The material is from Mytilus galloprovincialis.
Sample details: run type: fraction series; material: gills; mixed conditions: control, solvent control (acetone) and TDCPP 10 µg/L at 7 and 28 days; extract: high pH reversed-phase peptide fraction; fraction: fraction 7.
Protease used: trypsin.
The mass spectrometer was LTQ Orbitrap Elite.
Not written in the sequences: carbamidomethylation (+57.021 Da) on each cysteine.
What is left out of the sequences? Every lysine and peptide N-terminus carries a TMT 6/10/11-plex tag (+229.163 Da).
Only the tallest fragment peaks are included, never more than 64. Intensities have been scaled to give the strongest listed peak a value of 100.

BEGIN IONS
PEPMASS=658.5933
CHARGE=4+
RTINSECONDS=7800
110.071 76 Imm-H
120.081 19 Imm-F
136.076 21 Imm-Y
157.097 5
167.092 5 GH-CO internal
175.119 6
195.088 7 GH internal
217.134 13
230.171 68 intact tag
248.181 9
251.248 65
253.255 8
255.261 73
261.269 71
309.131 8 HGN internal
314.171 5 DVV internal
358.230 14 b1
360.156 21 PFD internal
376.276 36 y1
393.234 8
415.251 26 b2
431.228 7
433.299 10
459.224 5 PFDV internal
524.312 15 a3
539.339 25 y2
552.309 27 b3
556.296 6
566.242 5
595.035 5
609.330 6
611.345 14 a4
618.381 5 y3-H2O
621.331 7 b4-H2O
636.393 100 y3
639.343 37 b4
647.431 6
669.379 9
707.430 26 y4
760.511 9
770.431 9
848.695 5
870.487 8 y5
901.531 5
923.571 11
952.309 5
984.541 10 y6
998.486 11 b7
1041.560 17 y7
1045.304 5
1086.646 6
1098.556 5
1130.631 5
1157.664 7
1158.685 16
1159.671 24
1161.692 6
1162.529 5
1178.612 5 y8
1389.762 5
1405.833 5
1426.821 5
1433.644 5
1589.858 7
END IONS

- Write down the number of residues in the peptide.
  Residues: 19.

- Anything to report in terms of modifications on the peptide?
  None to report.

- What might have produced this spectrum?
  1. QGHSPFDVVAWHGNYAPYK, 99%

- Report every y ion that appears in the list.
  y1, y2, y3, y4, y5, y6, y7 and y8.

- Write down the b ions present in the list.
  b1, b2, b3, b4 and b7.

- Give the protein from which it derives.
  Homogentisate 1,2-dioxygenase (MGAL_10B068675, A0A8B6FBU3), residues 356 to 374 (other genes whose proteins hold it: 1).